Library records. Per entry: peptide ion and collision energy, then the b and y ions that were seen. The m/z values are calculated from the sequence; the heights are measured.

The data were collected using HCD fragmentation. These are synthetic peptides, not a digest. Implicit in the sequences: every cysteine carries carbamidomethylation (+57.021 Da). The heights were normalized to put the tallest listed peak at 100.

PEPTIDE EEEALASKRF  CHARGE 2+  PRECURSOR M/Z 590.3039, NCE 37
259.09	25	b2
304.68	4	y5(2+)
322.19	7	y2
361.22	7	y6(2+)
388.14	13	b3
396.74	5	y7(2+)
450.28	8	y3
459.17	4	b4
507.76	4	b9(2+)
525.78	2	y9(2+)
537.31	41	y4
608.35	100	y5
721.44	55	y6
792.47	47	y7
921.52	37	y8
1050.56	3	y9

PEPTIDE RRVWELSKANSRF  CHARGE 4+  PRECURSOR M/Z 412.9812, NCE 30
157.11	2	b2(2+)
166.09	4	y1
322.19	2	y2
361.70	4	y6(2+)
364.20	39	b5(2+)
376.22	100	b9(3+)
405.22	6	y7(2+)
409.22	37	y3
414.24	4	b10(3+)
420.75	19	b6(2+)
461.76	6	y8(2+)
464.26	35	b7(2+)
523.26	44	y4
526.28	4	y9(2+)
528.31	39	b8(2+)
563.83	4	b9(2+)
594.30	31	y5
722.39	2	y6

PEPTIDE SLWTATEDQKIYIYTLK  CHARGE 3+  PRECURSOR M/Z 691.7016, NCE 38
147.11	100	y1
201.12	68	b2
260.20	78	y2
361.24	79	y3
387.20	15	b3
488.25	3	b4
524.31	91	y4
637.39	40	y5
642.86	11	y10(2+)
757.91	15	y12(2+)
793.43	19	y13(2+)
800.46	90	y6
843.95	12	y14(2+)
913.54	66	y7
1041.63	26	y8
1169.69	13	y9
1284.72	19	y10
1413.76	5	y11
1514.81	6	y12

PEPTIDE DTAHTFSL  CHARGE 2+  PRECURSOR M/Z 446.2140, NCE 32
110.07	45	imm. H
132.10	100	y1
217.08	17	b2
219.13	63	y2
425.18	42	b4
526.23	60	b5
604.31	4	y5
673.29	17	b6
675.35	6	y6
760.33	24	b7

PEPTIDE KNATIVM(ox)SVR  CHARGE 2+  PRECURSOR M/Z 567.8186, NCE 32
175.12	20	y1
243.15	22	b2
274.19	4	y2
314.18	16	b3
361.22	10	y3
415.23	6	b4
508.25	18	y4
528.31	10	b5
607.32	51	y5
627.38	6	b6
720.41	41	y6
821.45	57	y7
892.49	82	y8
1006.53	100	y9

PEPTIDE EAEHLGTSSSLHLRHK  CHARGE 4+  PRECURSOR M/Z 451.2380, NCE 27
147.11	21	y1
201.09	14	b2
284.17	7	y2
345.71	14	y5(2+)
355.54	8	y9(3+)
402.25	12	y6(2+)
440.27	10	y3
445.77	48	y7(2+)
489.29	84	y8(2+)
491.61	10	y13(3+)
532.80	100	y9(2+)
534.62	7	y14(3+)
552.61	8	b15(3+)
553.36	14	y4
558.30	18	y15(3+)
583.33	31	y10(2+)
611.84	28	y11(2+)
668.38	9	y12(2+)
690.42	17	y5

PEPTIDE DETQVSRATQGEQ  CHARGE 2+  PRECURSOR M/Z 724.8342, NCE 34
147.08	100	y1
245.08	54	b2
276.12	4	y2
333.14	9	y3
346.12	14	b3
461.20	5	y4
474.18	10	b4
562.25	3	y5
573.25	6	b5
633.28	1	y6
789.38	10	y7
816.38	13	b7
876.42	56	y8
887.42	8	b8
975.49	36	y9
988.47	12	b9
1103.54	12	y10
1116.53	19	b10
1173.55	10	b11
1204.59	7	y11
1302.59	15	b12

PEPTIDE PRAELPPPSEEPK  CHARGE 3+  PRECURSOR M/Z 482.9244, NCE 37
147.11	4	y1
227.62	5	b4(2+)
244.17	30	y2
254.16	5	b2
284.17	5	b5(2+)
325.20	2	b3
332.69	23	b6(2+)
343.67	3	y6(2+)
373.21	2	y3
381.22	2	b7(2+)
392.20	9	y7(2+)
440.72	3	y8(2+)
454.24	67	b4
502.25	2	y4
567.32	100	b5
589.28	8	y5
664.38	4	b6
686.34	49	y6
783.39	36	y7
880.44	2	y8